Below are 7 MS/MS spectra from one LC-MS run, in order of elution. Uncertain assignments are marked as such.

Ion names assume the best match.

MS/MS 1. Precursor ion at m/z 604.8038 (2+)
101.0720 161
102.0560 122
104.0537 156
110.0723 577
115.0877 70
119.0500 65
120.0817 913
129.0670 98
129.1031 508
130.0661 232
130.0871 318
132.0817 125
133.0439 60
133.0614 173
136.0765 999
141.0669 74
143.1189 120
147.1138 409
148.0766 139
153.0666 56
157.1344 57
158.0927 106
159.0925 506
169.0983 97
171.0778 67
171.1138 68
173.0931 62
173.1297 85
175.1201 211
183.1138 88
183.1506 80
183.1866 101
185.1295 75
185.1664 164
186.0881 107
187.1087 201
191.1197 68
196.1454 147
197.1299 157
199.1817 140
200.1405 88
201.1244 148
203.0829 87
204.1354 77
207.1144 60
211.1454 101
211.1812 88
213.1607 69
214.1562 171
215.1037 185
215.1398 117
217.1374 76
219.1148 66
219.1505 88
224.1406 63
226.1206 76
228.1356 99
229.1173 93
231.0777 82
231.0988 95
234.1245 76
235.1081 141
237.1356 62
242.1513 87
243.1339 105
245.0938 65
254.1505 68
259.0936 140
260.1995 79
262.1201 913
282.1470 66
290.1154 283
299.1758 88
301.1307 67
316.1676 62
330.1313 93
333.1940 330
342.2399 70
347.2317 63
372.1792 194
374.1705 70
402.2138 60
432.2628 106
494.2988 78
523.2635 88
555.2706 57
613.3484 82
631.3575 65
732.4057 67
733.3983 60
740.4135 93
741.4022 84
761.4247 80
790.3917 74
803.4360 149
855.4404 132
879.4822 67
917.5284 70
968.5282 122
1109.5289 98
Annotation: 110.07 -> H immonium, 120.08 -> F immonium, 129.10 -> y1-H2O, 130.09 -> y1-NH3, 147.11 -> y1, 187.11 -> a2, 215.10 -> b2, 260.20 -> y2, 330.13 -> b3, 347.23 -> y3, 494.30 -> y4, 555.27 -> y9++, 613.35 -> y5-H2O, 631.36 -> y5, 732.41 -> y6, 879.48 -> y7, 1109.53 -> y9
Interpretation: VDDFTHFSLK
Confidence: high, 99%
Bonds covered: 9 of 9 | Protein: Cytochrome b-c1 complex reductase subunit, mitochondrial (COR1, A0A1D8PP59)

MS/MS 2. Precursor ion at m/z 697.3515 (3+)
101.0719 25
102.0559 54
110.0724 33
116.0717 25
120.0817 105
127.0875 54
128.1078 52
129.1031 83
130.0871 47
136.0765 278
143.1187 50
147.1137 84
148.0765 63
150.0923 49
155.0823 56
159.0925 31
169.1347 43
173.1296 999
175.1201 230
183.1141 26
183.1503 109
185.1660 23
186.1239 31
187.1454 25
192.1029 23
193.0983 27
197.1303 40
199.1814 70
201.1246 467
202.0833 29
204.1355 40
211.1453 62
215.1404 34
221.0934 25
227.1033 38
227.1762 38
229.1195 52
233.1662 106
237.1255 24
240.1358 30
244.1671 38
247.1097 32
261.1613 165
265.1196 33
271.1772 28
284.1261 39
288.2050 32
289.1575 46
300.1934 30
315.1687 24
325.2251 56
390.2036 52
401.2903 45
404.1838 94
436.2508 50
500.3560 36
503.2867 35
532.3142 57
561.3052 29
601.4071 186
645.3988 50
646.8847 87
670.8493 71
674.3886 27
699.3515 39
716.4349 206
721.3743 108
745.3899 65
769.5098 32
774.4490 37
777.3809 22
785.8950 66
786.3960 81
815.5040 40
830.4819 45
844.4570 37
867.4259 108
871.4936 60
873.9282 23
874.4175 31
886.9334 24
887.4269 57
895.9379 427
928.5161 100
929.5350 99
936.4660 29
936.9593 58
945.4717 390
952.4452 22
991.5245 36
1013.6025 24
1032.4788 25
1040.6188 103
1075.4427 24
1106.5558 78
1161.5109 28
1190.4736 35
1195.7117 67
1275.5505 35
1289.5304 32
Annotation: 102.06 -> E immonium, 136.08 -> Y immonium, 173.13 -> a2, 175.12 -> y1, 183.11 -> b2-H2O, 193.10 -> GY-CO internal, 199.18 -> LI-CO internal, 201.12 -> b2, 221.09 -> GY internal, 227.18 -> LI internal, 271.18 -> y2-NH3, 288.21 -> y2, 300.19 -> b3, 401.29 -> y3, 500.36 -> y4, 601.41 -> y5, 670.85 -> y11++, 716.43 -> y6, 721.37 -> y12++, 777.38 -> y13-NH3++, 785.90 -> y13++, 786.40 -> y13++ isotope, 815.50 -> y7, 867.43 -> y14++, 886.93 -> y15-H2O++, 887.43 -> y15-NH3++, 895.94 -> y15++, 936.47 -> y16-H2O++, 936.96 -> y16-NH3++, 945.47 -> y16++, 1161.51 -> b10, 1275.55 -> b11
Interpretation: SIVGYETPYENVDTVLIR with a sodium ion in place of a proton (+21.982 Da); the site is not settled
Confidence: fairly high, 90%
Protein: Isocitrate dehydrogenase [NAD] subunit 2, mitochondrial (IDH2, A0A1D8PGS5)

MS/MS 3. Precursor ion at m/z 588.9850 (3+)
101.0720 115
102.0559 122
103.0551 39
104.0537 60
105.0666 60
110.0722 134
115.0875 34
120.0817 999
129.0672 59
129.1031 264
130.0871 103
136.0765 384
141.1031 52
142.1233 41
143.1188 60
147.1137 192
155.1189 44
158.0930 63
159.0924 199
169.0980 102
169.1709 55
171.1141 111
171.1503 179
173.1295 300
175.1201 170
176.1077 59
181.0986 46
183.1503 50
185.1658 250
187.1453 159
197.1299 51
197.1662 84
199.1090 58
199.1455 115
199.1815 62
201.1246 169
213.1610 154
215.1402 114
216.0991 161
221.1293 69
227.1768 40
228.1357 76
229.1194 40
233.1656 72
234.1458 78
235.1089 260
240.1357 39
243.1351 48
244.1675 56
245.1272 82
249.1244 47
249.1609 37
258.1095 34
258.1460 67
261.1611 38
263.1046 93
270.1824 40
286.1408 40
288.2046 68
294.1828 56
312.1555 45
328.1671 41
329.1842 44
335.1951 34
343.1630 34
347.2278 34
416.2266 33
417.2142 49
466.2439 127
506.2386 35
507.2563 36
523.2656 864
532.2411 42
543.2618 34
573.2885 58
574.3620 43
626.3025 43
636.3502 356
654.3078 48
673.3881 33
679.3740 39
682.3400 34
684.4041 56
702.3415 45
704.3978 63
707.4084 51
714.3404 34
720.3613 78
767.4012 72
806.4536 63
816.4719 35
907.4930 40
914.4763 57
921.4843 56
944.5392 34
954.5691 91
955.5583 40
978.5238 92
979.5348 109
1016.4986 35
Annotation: 101.07 -> Q immonium, 120.08 -> F immonium, 158.09 -> y1-NH3, 175.12 -> y1, 185.17 -> a2, 213.16 -> b2, 228.14 -> IGG internal, 245.13 -> y2-NH3, 286.14 -> N(deam)GL internal, 417.21 -> PTFA internal, 466.24 -> y4, 506.24 -> y5-NH3, 523.27 -> y5, 532.24 -> PTFAN(deam) internal, 636.35 -> y6, 806.45 -> y8, 921.48 -> y9
Interpretation: LVSQPTFAN(deam)GLIGGFSR
Confidence: high, 98%
Bonds covered: 7 of 16 | Protein: Mitochondrial thiamine pyrophosphate carrier 1 (MIR1, Q5AP79)

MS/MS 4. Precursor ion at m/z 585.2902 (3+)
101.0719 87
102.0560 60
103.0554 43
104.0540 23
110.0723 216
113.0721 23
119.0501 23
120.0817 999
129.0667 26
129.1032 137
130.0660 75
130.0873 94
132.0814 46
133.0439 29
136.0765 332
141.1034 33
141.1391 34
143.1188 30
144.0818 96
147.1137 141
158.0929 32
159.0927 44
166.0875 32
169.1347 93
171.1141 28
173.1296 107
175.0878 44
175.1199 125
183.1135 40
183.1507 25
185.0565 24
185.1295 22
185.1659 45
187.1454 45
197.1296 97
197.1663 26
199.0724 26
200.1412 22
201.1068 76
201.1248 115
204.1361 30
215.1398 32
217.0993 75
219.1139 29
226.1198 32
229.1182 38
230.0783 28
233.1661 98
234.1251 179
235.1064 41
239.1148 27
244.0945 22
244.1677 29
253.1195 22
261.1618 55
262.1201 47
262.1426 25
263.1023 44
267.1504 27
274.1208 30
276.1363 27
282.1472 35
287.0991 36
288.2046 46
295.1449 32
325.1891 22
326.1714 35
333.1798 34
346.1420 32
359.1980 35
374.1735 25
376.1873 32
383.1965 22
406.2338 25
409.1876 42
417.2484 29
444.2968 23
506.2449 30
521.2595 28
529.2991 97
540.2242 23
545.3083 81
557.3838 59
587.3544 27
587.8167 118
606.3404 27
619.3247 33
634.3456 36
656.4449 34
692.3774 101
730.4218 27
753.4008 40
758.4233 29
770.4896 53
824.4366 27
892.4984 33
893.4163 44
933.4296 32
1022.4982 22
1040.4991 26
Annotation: 104.05 -> M immonium, 110.07 -> H immonium, 120.08 -> F immonium, 129.10 -> y1-H2O, 130.09 -> y1-NH3, 147.11 -> y1, 234.13 -> a2, 262.12 -> b2, 262.14 -> y2, 333.18 -> y3, 376.19 -> LFD internal, 383.20 -> PVAD internal, 409.19 -> b3, 529.30 -> y5
Interpretation: NFFLFDMATHPVADK at M+1
Confidence: low, 45%

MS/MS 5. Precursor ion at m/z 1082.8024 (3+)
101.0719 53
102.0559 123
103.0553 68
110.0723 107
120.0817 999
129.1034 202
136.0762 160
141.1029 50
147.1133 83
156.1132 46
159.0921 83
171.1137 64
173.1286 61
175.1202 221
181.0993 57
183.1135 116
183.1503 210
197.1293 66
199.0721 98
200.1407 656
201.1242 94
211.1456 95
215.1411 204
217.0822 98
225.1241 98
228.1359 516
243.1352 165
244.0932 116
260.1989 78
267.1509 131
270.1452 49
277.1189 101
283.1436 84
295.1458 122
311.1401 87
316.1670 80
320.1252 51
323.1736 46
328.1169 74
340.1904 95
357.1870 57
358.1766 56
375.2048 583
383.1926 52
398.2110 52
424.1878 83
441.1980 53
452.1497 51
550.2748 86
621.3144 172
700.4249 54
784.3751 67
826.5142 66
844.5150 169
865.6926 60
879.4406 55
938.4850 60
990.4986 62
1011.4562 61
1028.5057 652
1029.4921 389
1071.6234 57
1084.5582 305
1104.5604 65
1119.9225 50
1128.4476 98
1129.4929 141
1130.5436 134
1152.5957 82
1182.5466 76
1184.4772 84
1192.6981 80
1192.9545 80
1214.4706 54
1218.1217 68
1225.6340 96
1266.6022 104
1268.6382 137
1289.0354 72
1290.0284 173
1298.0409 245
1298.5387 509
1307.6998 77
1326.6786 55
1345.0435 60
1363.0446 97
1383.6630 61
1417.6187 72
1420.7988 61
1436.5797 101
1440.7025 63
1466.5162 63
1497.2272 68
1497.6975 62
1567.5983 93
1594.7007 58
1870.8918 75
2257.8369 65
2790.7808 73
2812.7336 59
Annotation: 102.06 -> E immonium, 110.07 -> H immonium, 120.08 -> F immonium, 136.08 -> Y immonium, 175.12 -> y1, 183.15 -> PI-CO internal, 200.14 -> a2, 211.15 -> PI internal, 215.14 -> IE-CO internal, 225.12 -> IE-H2O internal, 228.14 -> b2, 243.14 -> IE internal, 244.09 -> NE internal, 267.15 -> FF-CO internal, 277.12 -> FE internal, 283.14 -> FY-CO internal, 295.15 -> FF internal, 311.14 -> FY internal, 340.19 -> EPI internal, 357.19 -> b3-H2O, 358.18 -> b3-NH3, 375.20 -> b3, 424.19 -> FFE internal, 550.27 -> y5, 621.31 -> y6, 784.38 -> y7, 990.50 -> b8, 1011.46 -> y9-NH3, 1028.51 -> y9, 1029.49 -> b9-H2O, 1119.92 -> y20-NH3++, 1128.45 -> y20++, 1184.48 -> y21-NH3++, 1192.95 -> y21++, 1266.60 -> y11, 1289.04 -> y23-H2O++, 1298.04 -> y23++, 1298.54 -> y23++ isotope
Interpretation: NLFFEPIEGNEDDNDDDHTPFYAGFGNR at M+1
Confidence: fairly high, 90%
Bonds covered: 11 of 27 | Protein: Phosphatidate phosphatase (SMP2, Q5ALW4)

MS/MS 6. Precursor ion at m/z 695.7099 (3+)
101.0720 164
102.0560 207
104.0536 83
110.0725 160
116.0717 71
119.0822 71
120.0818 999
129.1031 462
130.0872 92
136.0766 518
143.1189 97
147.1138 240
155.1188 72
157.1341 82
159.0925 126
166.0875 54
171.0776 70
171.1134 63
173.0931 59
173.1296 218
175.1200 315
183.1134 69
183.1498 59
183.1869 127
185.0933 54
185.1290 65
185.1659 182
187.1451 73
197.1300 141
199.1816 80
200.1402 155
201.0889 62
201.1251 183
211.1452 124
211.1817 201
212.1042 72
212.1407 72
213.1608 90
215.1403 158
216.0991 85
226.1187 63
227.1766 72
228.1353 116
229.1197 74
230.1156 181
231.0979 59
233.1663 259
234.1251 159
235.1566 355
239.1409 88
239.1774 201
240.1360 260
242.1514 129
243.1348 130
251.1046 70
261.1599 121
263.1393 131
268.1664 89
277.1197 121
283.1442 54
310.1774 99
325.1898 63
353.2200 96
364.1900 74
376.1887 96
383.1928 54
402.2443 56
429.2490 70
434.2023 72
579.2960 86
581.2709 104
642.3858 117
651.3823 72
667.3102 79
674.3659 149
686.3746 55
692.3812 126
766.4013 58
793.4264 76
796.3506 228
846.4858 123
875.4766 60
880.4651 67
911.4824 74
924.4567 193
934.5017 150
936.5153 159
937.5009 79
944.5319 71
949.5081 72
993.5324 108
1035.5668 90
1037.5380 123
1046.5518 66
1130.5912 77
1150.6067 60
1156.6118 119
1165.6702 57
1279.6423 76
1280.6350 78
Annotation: 102.06 -> E immonium, 159.09 -> W immonium, 175.12 -> y1, 197.13 -> b2, 674.37 -> y5, 1046.55 -> y9
Interpretation: VPVALGN(deam)SGELTATVAEWIR at M+1
Confidence: low, 50%
Alternatives: VPVALGNSGELTATVAEWIR at M+2 (very low, 5%)
Deamidation and a 13C precursor both add about 1 Da.

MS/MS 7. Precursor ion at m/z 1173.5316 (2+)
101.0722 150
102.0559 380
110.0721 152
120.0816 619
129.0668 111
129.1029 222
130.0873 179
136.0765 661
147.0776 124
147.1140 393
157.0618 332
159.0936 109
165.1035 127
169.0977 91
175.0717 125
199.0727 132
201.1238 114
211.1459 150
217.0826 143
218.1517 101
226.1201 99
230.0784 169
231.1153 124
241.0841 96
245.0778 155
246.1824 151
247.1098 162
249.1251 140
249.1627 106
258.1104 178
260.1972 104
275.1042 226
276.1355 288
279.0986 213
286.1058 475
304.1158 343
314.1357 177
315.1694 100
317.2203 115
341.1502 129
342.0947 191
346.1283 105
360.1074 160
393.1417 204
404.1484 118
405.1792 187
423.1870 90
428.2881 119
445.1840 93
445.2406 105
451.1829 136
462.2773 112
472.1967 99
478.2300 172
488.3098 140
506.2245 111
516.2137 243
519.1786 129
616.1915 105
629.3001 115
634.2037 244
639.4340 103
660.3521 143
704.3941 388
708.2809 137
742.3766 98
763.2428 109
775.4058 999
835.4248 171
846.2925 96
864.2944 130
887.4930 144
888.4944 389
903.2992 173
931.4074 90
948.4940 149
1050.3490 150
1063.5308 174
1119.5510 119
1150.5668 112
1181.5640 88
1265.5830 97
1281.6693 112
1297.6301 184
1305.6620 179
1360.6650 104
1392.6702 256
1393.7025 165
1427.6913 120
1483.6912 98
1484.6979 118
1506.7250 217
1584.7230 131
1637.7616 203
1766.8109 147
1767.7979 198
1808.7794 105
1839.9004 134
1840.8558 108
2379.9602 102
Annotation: 101.07 -> Q immonium, 102.06 -> E immonium, 120.08 -> F immonium, 129.10 -> y1-H2O, 130.09 -> y1-NH3, 147.08 -> a2, 147.11 -> y1, 157.06 -> b2-H2O, 175.07 -> b2, 246.18 -> y2, 286.11 -> b3-H2O, 304.12 -> b3, 405.18 -> EFQ internal, 423.19 -> a4, 451.18 -> b4, 488.31 -> y4, 704.39 -> y6, 708.28 -> b6, 835.42 -> y7, 948.49 -> y8, 1063.53 -> y9, 1305.66 -> y11, 1392.67 -> y12, 1506.73 -> y13, 1637.76 -> y14, 1766.81 -> y15
Interpretation: SSEFQEMNSELDLMSEELVK at M+1
Confidence: high, 98%
Bonds covered: 15 of 19

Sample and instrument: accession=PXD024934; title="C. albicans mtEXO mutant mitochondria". The sample under study is from Candida albicans. Experimental condition: material: isolated mitochondria; extract: FASP trypsin digest. The protein sample was treated with trypsin for digestion. The peptide ions were fragmented by HCD; the mass spectrometer was LTQ Orbitrap Elite.